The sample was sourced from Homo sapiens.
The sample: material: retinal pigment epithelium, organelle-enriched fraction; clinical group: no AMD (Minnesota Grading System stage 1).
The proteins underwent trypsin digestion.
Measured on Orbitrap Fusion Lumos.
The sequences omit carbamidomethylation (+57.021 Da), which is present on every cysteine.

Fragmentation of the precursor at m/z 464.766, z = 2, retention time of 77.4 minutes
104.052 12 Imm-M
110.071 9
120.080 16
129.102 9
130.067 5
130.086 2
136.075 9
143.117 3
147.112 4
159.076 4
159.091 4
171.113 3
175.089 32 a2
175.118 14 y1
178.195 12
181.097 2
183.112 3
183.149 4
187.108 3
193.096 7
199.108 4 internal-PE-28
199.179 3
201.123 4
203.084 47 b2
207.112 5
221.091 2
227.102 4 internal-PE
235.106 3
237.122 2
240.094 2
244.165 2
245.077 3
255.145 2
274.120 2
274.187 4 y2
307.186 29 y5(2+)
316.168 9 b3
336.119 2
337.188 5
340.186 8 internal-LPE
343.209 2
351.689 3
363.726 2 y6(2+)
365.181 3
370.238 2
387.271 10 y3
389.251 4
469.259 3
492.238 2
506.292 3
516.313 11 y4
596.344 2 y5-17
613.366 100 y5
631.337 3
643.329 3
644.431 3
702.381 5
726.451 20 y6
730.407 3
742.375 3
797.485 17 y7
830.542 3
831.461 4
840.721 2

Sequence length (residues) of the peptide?
The peptide is 8 residues long.

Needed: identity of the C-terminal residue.
That is arginine (R).

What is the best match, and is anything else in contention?
MALPELVR
Estimated confidence: 0.99

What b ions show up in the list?
b2 and b3.

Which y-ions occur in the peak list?
y1, y2, y3, y4, y5, y6 and y7.